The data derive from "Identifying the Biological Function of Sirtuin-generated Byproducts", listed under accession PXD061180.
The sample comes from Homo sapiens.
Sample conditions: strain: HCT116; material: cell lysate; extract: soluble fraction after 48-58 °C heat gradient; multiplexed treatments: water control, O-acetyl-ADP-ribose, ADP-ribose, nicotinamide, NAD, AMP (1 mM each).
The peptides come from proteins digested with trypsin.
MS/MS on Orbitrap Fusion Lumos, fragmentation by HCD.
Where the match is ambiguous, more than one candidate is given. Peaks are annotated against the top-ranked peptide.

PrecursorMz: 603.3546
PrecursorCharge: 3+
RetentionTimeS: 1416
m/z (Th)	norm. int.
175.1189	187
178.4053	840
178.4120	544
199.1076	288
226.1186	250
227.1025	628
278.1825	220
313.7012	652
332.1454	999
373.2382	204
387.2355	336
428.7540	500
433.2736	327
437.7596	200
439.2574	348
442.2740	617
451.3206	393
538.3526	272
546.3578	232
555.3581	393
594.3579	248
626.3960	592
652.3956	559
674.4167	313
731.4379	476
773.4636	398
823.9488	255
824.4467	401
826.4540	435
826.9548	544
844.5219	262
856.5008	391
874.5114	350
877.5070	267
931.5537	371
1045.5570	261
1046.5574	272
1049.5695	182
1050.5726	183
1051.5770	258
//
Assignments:
y1 +K[+304.2071] 451.32
y2 +S 538.35
y3 +N 652.40
y5 +PQ 877.51
y5^2 439.26
b1 +[+304.2071]-Q 433.27
b2 +L 546.36
b3 +Q 674.42
b4 +G 731.44
b5 +L 844.52
b6 +S 931.55
Candidate: [+304.2071]-QLQGLSPQNSK[+304.2071]
Match probability: 0.99
Formula: C66[13C]14H136N18[15N]4O24
Theoretical neutral mass: 1807.0449 Da
Error: -1.6 ppm
Share of listed intensity explained: 25%
Bond coverage: 9 of 10
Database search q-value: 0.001
Source protein: Ubiquitin-associated and SH3 domain-containing protein B (UBASH3B, Q8TF42)
Protein positions: 586-596
Precursor neutral mass: 1807.042 Da
Termini: one end was not made by the enzyme
Order not shown by the fragments: P7-Q8